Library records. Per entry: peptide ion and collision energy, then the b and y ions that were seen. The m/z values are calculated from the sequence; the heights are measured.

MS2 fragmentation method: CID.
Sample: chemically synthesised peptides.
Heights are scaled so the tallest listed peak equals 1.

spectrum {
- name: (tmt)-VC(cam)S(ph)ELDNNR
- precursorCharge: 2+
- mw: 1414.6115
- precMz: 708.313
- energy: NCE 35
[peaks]
289.162 <0.05> y2
329.239 <0.17> b1
403.205 <1.00> y3
489.269 <0.11> b2
518.232 <0.27> y4
544.197 <0.01> y8^2
631.316 <0.30> y5
656.268 <0.01> b3
760.358 <0.44> y6
785.310 <0.06> b4
898.394 <0.25> b5
927.357 <0.06> y7
1013.421 <0.56> b6
1087.387 <0.04> y8
1127.464 <0.07> b7
1241.507 <0.05> b8
}

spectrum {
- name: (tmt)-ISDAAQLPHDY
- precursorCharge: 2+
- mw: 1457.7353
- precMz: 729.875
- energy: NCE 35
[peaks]
343.254 <0.02> b1
434.167 <0.08> y3
531.220 <0.40> y4
545.313 <0.15> b3
581.825 <0.12> b9^2
616.350 <0.05> b4
639.338 <0.30> b10^2
644.304 <0.05> y5
687.387 <0.08> b5
772.362 <0.01> y6
815.446 <0.40> b6
843.400 <0.01> y7
914.437 <0.09> y8
928.530 <1.00> b7
1025.583 <0.02> b8
1116.496 <0.02> y10
}

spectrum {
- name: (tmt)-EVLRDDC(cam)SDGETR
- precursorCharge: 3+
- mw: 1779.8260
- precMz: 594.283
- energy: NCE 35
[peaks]
175.119 <0.02> y1
231.619 <0.01> y4^2
276.167 <0.31> y2
359.213 <0.03> b1
364.237 <0.03> b4^2
421.750 <0.11> b5^2
458.281 <0.04> b2
462.231 <0.21> y4
479.264 <0.55> b6^2
559.279 <0.05> b7^2
571.365 <0.06> b3
577.258 <0.08> y5
660.309 <0.61> b9^2
662.283 <0.02> y11^2
664.290 <0.04> y6
688.819 <0.09> b10^2
711.818 <0.03> y12^2
753.341 <1.00> b11^2
803.864 <0.08> b12^2
824.320 <0.15> y7
939.347 <0.02> y8
1054.374 <0.01> y9
}

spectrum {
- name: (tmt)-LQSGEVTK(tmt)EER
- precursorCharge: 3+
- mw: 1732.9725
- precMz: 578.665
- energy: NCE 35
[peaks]
175.119 <0.06> y1
304.162 <0.26> y2
343.254 <0.04> b1
395.735 <0.03> y4^2
433.204 <0.01> y3
446.258 <0.01> y5^2
471.313 <0.05> b2
495.793 <0.26> y6^2
558.345 <0.02> b3
560.314 <0.04> y7^2
588.825 <0.02> y8^2
615.366 <0.03> b4
632.341 <0.04> y9^2
651.395 <0.11> b8^2
696.370 <0.10> y10^2
715.916 <1.00> b9^2
744.409 <0.16> b5
780.438 <0.46> b10^2
790.462 <0.22> y4
843.477 <0.02> b6
891.510 <0.01> y5
}

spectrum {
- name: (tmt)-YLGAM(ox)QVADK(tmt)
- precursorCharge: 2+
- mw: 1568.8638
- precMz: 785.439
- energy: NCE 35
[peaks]
376.276 <1.00> y1
393.234 <0.29> b1
491.303 <0.14> y2
506.318 <0.29> b2
562.340 <0.29> y3
563.339 <0.14> b3
634.376 <0.14> b4
1008.539 <0.14> b7
1064.561 <0.29> y8
1177.645 <0.14> y9
1194.603 <0.57> b9
}

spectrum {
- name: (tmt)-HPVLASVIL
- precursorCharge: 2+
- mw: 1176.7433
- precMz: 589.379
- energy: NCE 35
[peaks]
245.186 <0.06> y2
338.721 <0.03> b4^2
367.229 <0.01> b1
374.239 <0.13> b5^2
417.755 <0.11> b6^2
467.290 <0.47> b7^2
523.832 <1.00> b8^2
563.350 <0.04> b3
615.408 <0.01> y6
676.434 <0.03> b4
747.471 <0.06> b5
834.503 <0.03> b6
933.572 <0.19> b7
}

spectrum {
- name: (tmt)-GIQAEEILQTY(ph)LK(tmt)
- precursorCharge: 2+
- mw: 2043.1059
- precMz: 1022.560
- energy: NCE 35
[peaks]
287.192 <0.04> b1
376.276 <0.60> y1
400.276 <0.14> b2
489.360 <0.27> y2
528.334 <0.30> b3
537.794 <0.02> y6^2
594.336 <0.02> y7^2
599.371 <0.19> b4
658.857 <0.05> y8^2
723.378 <0.06> y9^2
728.414 <0.36> b5
732.389 <0.32> y3
758.897 <0.02> y10^2
822.926 <0.01> y11^2
833.437 <0.49> y4
857.457 <0.81> b6
879.468 <0.10> y12^2
961.496 <0.20> y5
970.541 <1.00> b7
1074.580 <0.60> y6
1083.625 <0.71> b8
1187.664 <0.38> y7
1211.683 <0.46> b9
1312.731 <0.16> b10
1316.706 <0.09> y8
1445.749 <0.06> y9
1516.786 <0.19> y10
1555.761 <0.12> b11
1644.845 <0.02> y11
1668.845 <0.25> b12
1757.929 <0.02> y12
}

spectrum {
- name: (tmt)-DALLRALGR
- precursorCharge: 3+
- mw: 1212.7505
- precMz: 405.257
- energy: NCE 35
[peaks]
175.119 <0.05> y1
232.140 <0.06> y2
286.685 <0.02> y5^2
343.227 <0.03> y6^2
345.224 <0.40> y3
416.262 <0.36> y4
435.288 <1.00> y8^2
491.816 <0.14> b7^2
520.327 <0.18> b8^2
529.318 <0.91> b3
642.402 <0.07> b4
}

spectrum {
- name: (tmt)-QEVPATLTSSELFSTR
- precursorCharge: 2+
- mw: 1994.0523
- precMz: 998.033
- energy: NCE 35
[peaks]
358.229 <0.12> b1
463.733 <0.03> y8^2
487.271 <0.44> b2
586.340 <0.46> b3
621.322 <0.01> y11^2
623.351 <0.10> y5
656.841 <0.01> y12^2
683.393 <0.03> b4
705.367 <0.04> y13^2
752.394 <0.03> y6
754.430 <0.08> b5
819.423 <0.04> y15^2
839.426 <0.09> y7
855.477 <0.06> b6
926.458 <0.08> y8
968.561 <0.13> b7
1027.505 <0.06> y9
1069.609 <0.04> b8
1140.589 <0.05> y10
1156.641 <0.03> b9
1241.637 <0.05> y11
1243.673 <0.03> b10
1312.674 <0.04> y12
1372.716 <0.06> b11
1409.727 <1.00> y13
1485.800 <0.03> b12
1508.796 <0.13> y14
1632.868 <0.03> b13
1637.838 <0.09> y15
1820.948 <0.03> b15
}

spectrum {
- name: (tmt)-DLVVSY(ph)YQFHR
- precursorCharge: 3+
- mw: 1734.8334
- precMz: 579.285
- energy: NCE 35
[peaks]
175.119 <0.10> y1
230.127 <0.13> y3^2
294.156 <0.05> y4^2
312.178 <0.20> y2
345.197 <0.07> b1
375.688 <0.11> y5^2
458.281 <0.16> b2
459.246 <0.59> y3
497.203 <0.16> y6^2
540.719 <0.97> y7^2
557.350 <1.00> b3
587.305 <0.23> y4
590.253 <0.12> y8^2
639.787 <0.01> y9^2
656.418 <0.96> b4
696.329 <0.02> y10^2
743.450 <0.16> b5
750.368 <0.29> y5
781.368 <0.17> b10^2
986.480 <0.24> b6
993.398 <0.12> y6
1080.430 <0.22> y7
1149.543 <0.04> b7
1179.498 <0.03> y8
1277.602 <0.02> b8
1278.567 <0.02> y9
1424.670 <0.03> b9
}

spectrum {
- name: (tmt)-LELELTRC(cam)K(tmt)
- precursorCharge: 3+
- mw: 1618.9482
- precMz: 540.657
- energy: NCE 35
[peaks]
268.657 <0.01> y2^2
343.254 <0.08> b1
346.707 <0.03> y3^2
376.276 <0.14> y1
397.231 <0.03> y4^2
453.773 <1.00> y5^2
472.297 <0.20> b2
518.295 <0.07> y6^2
536.306 <0.11> y2
574.837 <0.42> y7^2
585.381 <0.12> b3
622.847 <0.03> b8^2
639.358 <0.21> y8^2
714.424 <0.61> b4
827.508 <0.13> b5
928.555 <0.03> b6
}

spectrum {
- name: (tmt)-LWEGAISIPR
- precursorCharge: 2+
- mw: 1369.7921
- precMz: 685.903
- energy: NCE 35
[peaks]
272.172 <0.11> y2
343.254 <0.38> b1
385.256 <0.04> y3
472.288 <0.10> y4
529.334 <0.18> b2
585.372 <0.09> y5
656.409 <0.05> y6
658.376 <0.50> b3
713.430 <0.67> y7
715.398 <0.14> b4
786.435 <0.28> b5
842.473 <0.34> y8
899.519 <0.21> b6
986.551 <0.29> b7
1028.552 <1.00> y9
1099.635 <0.13> b8
1196.688 <0.05> b9
}

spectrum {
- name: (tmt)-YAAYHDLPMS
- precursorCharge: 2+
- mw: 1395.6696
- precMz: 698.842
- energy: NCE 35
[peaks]
237.090 <0.02> y2
334.143 <0.37> y3
393.234 <0.02> b1
418.219 <0.06> b5^2
447.227 <0.07> y4
464.271 <0.03> b2
467.210 <0.02> y8^2
475.732 <0.96> b6^2
532.274 <0.65> b7^2
535.308 <0.16> b3
580.801 <0.40> b8^2
646.321 <0.37> b9^2
835.430 <0.09> b5
950.457 <0.25> b6
1063.541 <1.00> b7
}

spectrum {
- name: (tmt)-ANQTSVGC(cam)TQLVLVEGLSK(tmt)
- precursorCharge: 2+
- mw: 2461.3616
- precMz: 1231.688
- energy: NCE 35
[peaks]
376.276 <0.36> y1
415.250 <0.04> b2
463.308 <0.25> y2
543.309 <0.25> b3
576.392 <0.18> y3
593.884 <0.04> y9^2
633.413 <0.75> y4
644.357 <0.32> b4
657.913 <0.04> y10^2
708.437 <0.07> y11^2
731.389 <0.43> b5
762.456 <0.82> y5
816.963 <0.14> y13^2
830.457 <0.46> b6
861.524 <0.68> y6
887.478 <0.29> b7
974.608 <1.00> y7
1047.509 <0.18> b8
1073.677 <0.25> y8
1081.588 <0.07> y18^2
1148.557 <0.29> b9
1186.761 <0.75> y9
1276.615 <0.46> b10
1314.819 <0.18> y10
1389.699 <0.43> b11
1415.867 <0.39> y11
1488.768 <0.75> b12
1575.898 <0.18> y12
1601.852 <0.57> b13
1632.919 <0.86> y13
1700.920 <0.61> b14
1731.988 <0.21> y14
1819.020 <0.39> y15
1829.963 <0.36> b15
1886.984 <0.07> b16
1920.067 <0.11> y16
2000.068 <0.18> b17
}